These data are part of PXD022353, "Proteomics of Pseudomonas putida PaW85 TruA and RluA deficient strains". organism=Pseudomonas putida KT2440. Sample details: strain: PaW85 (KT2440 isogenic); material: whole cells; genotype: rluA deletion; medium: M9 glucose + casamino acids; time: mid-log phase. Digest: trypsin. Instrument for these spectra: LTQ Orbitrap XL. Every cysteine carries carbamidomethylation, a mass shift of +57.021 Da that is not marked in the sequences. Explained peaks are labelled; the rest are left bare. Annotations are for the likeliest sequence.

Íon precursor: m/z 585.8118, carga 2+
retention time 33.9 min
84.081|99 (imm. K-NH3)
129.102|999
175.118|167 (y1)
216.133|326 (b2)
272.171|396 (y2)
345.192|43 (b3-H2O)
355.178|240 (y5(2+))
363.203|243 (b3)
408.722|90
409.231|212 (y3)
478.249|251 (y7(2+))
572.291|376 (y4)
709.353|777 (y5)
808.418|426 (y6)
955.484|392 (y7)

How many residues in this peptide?
The peptide has 9 residues.

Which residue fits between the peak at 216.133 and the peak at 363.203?
Difference 147.070, in line with phenylalanine (F) (residue mass 147.068).

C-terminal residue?
R, arginine.

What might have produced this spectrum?
#1 SKFVHYHPR: 99%

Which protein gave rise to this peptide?
UDP-N-acetylmuramate--L-alanyl-gamma-D-glutamyl-meso-2,6-diaminoheptandioate ligase (mpl, Q88QE7), residues 171 to 179.

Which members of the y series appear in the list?
y1, y2, y3, y4, y5, y6 and y7.